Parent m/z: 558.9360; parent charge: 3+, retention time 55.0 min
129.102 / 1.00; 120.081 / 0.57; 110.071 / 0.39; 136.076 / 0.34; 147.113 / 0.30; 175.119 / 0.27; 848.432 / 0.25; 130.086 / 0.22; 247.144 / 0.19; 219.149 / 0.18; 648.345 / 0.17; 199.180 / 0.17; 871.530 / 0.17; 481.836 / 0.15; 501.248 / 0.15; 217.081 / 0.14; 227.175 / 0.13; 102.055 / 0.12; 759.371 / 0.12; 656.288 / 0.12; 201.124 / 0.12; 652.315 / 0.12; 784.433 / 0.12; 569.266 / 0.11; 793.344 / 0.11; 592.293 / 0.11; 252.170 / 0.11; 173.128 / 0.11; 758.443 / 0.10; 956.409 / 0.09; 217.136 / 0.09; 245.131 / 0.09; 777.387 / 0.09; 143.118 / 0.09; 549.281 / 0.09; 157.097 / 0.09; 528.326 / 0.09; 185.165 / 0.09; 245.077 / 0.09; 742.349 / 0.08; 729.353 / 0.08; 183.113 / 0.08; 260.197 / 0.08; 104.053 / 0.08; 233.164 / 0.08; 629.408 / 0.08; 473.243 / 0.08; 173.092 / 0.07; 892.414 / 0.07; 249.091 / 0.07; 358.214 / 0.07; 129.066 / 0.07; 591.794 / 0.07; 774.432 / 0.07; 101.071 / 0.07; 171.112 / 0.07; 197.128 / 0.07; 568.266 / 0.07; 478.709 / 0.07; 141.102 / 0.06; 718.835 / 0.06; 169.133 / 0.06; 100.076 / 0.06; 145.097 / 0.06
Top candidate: M(ox)TMLLLYHSTM(ox)SSK 80%; alternatively MTM(ox)LLLYHSTM(ox)SSK 15%
The fragments leave the site open.
From protein: Nuclear mitotic apparatus protein 1 (NUMA1, Q14980) | Taxon: Homo sapiens | Precursor neutral mass: 1673.786 Da
Labelled peaks (top candidate): 129.102 (y1-18), 110.071 (imm. H), 136.076 (imm. Y), 147.113 (y1), 130.086 (y1-17), 648.345 (y11^2), 501.248 (b8-18^2), 656.288 (y6), 569.266 (y5), 793.344 (y7), 592.293 (y6-64), 956.409 (y8), 729.353 (y7-64), 104.053 (imm. M), 892.414 (y8-64), 249.091 (b2), 358.214 (MLL internal), 591.794 (y10^2), 478.709 (y8^2)

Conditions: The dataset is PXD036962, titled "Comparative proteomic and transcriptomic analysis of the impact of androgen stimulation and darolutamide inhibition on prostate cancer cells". The sample was prepared from Homo sapiens. VCaP cells lysed in 5% SDS, trypsin digestion (S-trap), high-pH reverse phase fractionation into 6 fractions, 2 h nanoLC-MS/MS on Q Exactive Plus, label-free quantification with MaxQuant. Conditions of this sample: strain: VCaP; material: prostate cancer cell line. The sample was digested using trypsin. Instrument and fragmentation method: Q Exactive Plus, HCD.